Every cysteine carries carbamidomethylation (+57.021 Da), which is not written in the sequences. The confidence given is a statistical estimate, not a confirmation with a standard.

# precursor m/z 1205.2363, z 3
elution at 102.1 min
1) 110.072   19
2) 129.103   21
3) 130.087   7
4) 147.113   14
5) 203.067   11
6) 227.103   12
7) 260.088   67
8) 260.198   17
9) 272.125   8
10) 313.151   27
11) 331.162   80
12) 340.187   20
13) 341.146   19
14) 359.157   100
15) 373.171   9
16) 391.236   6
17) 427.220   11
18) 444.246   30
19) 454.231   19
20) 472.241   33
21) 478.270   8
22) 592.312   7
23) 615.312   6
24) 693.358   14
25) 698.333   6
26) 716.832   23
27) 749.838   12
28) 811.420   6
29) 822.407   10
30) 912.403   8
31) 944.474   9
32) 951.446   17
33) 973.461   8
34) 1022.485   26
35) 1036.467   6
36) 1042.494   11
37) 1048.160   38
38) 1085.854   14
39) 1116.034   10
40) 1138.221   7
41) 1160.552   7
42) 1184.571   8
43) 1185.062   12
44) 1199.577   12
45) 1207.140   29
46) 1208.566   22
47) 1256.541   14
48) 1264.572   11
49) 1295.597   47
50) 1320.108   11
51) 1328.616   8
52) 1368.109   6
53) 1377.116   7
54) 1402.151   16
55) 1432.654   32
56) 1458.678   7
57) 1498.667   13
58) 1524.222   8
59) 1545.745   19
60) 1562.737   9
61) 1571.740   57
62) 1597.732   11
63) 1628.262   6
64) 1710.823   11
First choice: SN[Deamidated]GVLPELFQCHGTADELVLHSWAEETNSMLK
Confidence: 99%
Not ruled out: none in contention
PTMs: deamidation on N2
Molecular formula: C157H241N41O53S2
Monoisotopic mass: 3612.6865 Da
Precursor mass error: +0.2 ppm
Backbone bonds with an ion: 23 of 31
Protein's organism: Homo sapiens
Assignments: 110.07 H immonium, 129.10 y1-18, 130.09 y1-17, 147.11 y1, 203.07 b2, 227.10 internal PE, 260.09 b3, 260.20 y2, 272.13 internal N[Deamidated]GV, 331.16 a4, 340.19 internal LPE, 341.15 b4-18, 359.16 b4, 391.24 y3, 444.25 a5, 454.23 b5-18, 472.24 b5, 478.27 y4, 592.31 y5, 615.31 internal PELFQ, 693.36 y6, 698.33 b7, 716.83 y12(2+), 811.42 b8, 822.41 y7, 951.45 y8, 1022.49 y9, 1116.03 y20(2+), 1184.57 y21(2+), 1199.58 p-17(3+), 1208.57 y10, 1264.57 y22(2+), 1295.60 y11, 1320.11 y23-17(2+), 1328.62 y23(2+), 1402.15 y24(2+), 1432.65 y12, 1458.68 y25(2+), 1545.75 y13, 1562.74 y27-18(2+), 1571.74 y27(2+), 1628.26 y28(2+)

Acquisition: The sample analysed here came from Homo sapiens. Proteolysis was carried out with trypsin. The data were collected using HCD fragmentation.